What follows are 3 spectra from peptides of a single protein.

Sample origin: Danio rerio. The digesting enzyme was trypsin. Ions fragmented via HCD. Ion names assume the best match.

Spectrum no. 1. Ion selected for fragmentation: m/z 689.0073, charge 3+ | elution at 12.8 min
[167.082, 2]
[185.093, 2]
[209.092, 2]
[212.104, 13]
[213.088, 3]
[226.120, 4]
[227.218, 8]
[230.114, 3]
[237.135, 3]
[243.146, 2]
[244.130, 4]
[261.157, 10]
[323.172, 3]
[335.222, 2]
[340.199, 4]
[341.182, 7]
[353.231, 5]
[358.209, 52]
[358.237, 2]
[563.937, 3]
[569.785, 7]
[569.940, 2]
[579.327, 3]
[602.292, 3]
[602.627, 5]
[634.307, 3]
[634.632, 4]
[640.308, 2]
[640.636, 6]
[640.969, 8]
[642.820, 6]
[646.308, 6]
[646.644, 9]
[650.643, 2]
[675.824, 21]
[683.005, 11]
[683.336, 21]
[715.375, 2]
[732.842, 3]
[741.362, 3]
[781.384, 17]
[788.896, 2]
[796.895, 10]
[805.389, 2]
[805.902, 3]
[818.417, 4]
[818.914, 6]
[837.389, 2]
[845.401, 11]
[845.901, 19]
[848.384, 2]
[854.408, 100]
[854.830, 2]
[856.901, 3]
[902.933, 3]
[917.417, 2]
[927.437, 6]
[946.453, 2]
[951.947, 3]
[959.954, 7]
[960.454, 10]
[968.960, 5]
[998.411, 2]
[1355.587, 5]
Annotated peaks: 261.16 y2 +NK, 358.21 y3 +P, 715.38 y6 +NKD, 642.82 y11^2, 856.90 y15^2, 353.23 b3 +VPR, 579.33 b5 +PE, 781.38 b7 +SD, 569.79 b10^2 +SNR, 675.82 b12^2 +PD, 732.84 b13^2 +N, 796.90 b14^2 +K, 854.41 b15^2 +D, 902.93 b16^2 +P, 959.95 b17^2 +N, 243.15 y2-H2O, 244.13 y2-NH3, 340.20 y3-H2O, 341.18 y3-NH3, 634.31 y11-NH3^2, 848.38 y15-NH3^2, 335.22 b3-H2O, 845.40 b15-H2O^2, 845.90 b15-NH3^2, 683.01 parent-H2O^3, 683.34 parent-NH3^3, 185.09 PD-CO internal, 212.10 PN internal, 213.09 PD internal, 960.45 b17^2 iso1
Sequences that fit:
#1 VPRPESDSNRPDNKDPNK: secure

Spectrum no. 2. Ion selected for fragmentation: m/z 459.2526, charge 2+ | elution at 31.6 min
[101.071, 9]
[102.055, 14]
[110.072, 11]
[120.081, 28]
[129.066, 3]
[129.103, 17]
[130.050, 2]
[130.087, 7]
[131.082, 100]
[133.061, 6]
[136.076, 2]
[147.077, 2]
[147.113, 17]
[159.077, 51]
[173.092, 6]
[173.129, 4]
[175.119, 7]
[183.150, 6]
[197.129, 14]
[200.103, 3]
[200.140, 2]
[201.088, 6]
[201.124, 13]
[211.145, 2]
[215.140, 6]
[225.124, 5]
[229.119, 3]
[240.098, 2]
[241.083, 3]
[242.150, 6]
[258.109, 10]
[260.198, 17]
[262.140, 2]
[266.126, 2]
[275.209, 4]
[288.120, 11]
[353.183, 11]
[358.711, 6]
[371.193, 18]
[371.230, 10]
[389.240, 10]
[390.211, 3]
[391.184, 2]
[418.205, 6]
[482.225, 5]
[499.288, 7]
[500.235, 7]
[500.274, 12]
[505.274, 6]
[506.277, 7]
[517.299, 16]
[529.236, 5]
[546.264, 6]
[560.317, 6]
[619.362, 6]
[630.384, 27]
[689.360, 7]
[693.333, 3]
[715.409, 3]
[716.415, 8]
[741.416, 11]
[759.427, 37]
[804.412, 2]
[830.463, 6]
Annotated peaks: 147.11 y1 +K, 260.20 y2 +L, 389.24 y3 +E, 517.30 y4 +Q, 630.38 y5 +I, 759.43 y6 +E, 830.46 y7 +A, 159.08 b2 +SA, 288.12 b3 +E, 129.10 y1-H2O, 130.09 y1-NH3, 371.23 y3-H2O, 499.29 y4-H2O, 500.27 y4-NH3, 741.42 y6-H2O, 131.08 a2, 173.09 AE-CO internal, 201.09 AE internal, 240.10 QE-H2O internal, 242.15 IQ internal, 258.11 QE internal, 353.18 EIQ-H2O internal, 371.19 EIQ internal, 500.24 EIQE internal, 101.07 imm(Q), 102.06 imm(E)
Sequences that fit:
#1 SAEIQELK: secure

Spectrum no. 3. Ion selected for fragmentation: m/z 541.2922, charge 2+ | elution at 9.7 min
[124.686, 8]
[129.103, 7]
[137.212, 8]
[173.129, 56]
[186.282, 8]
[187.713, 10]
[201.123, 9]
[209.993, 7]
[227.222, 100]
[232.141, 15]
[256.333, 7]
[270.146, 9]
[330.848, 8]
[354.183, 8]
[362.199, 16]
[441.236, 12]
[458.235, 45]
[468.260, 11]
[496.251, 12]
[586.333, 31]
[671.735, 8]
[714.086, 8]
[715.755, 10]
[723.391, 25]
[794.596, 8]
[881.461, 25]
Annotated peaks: 232.14 y2 +GR, 458.24 y4 +PE, 586.33 y5 +K, 723.39 y6 +H, 362.20 y6^2, 881.46 y8 +SA, 441.24 y8^2, 201.12 b2 +SL, 496.25 b5 +SAH, 270.15 b3-H2O, 173.13 a2, 468.26 a5
Sequences that fit:
#1 SLSAHKPEGR: secure

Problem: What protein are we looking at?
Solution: LSM14A mRNA processing body assembly factor b isoform X1 (lsm14ab, A0A0R4IVM1).

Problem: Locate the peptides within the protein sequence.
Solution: SLSAHKPEGR (163-172), SAEIQELK (221-228), VPRPESDSNRPDNKDPNK (235-252).

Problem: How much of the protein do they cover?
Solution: They account for 36 of the protein's 479 residues (8%).